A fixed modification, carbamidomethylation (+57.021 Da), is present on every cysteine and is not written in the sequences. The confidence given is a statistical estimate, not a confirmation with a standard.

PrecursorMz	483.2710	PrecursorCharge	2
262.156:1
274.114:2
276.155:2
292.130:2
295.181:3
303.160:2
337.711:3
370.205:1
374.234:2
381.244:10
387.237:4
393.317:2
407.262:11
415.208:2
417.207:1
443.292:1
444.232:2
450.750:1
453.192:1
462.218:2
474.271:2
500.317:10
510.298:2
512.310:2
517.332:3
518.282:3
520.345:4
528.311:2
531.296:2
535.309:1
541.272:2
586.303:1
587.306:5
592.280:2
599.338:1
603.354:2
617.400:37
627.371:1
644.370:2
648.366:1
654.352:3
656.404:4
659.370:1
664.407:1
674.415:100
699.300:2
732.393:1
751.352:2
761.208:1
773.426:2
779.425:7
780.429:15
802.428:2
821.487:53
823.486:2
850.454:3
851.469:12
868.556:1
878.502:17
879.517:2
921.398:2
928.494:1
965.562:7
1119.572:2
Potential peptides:
- SGFGPILFK, probability 0.99
Mods: none
Monoisotopic mass: 964.5382 Da
Precursor error: -11.1 ppm
Bonds covered: 6 of 8
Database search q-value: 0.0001
From protein: Mitochondrial phosphate carrier protein (PDIGIT_LOCUS9679, A0A9W4XT27)
Protein positions: 190-198
Observed mass: 964.527 Da
Fragment ions:
b3-H2O: 274.114
b3: 292.130
y6²⁺: 337.711
internal GPIL: 381.244
y3: 407.262
parent-H2O²⁺: 474.271
y4: 520.345
b6-H2O: 541.272
y5: 617.400
b7-H2O: 654.352
y6: 674.415
y7: 821.487
y8: 878.502

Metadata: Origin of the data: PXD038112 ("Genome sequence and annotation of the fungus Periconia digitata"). The sample derives from Periconia digitata. Sample conditions: strain: Y3 (CNCM I-4278); material: mycelium. enzyme=trypsin. The experiment used timsTOF Pro as its mass spectrometer.